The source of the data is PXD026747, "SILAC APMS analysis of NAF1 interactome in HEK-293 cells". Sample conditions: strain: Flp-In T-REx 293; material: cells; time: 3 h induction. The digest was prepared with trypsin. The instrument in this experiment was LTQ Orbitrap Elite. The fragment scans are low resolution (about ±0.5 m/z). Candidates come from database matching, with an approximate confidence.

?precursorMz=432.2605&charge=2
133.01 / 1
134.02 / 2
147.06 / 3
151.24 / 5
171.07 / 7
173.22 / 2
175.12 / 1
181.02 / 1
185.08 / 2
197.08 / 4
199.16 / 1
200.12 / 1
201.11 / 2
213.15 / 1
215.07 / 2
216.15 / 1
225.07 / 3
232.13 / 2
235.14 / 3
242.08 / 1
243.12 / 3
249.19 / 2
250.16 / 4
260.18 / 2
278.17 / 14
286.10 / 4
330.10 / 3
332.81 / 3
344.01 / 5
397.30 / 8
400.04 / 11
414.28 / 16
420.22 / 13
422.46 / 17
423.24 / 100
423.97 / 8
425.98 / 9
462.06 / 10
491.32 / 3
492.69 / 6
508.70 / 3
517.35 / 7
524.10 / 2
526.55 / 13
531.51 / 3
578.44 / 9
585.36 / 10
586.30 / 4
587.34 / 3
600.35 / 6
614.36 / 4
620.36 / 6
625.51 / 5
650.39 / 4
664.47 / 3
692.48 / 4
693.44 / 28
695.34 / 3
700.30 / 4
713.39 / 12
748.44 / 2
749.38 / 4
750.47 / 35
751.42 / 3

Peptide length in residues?
The peptide has 8 residues.

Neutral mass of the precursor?
The calculation (m/z − 1.00728) × 2 returns 862.506 Da.

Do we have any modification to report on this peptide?
Yes, the following: a SILAC label on K8.

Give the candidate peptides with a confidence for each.
LGDSQLVK[Label:2H(4)] [99%]

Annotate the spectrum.
151.24 -> y1, 171.07 -> b2, 250.16 -> y2, 286.10 -> b3, 423.24 -> precursor-H2O 2+, 491.32 -> y4, 578.44 -> y5, 614.36 -> b6, 693.44 -> y6, 695.34 -> b7-H2O, 713.39 -> b7, 750.47 -> y7, 751.42 -> y7 M+1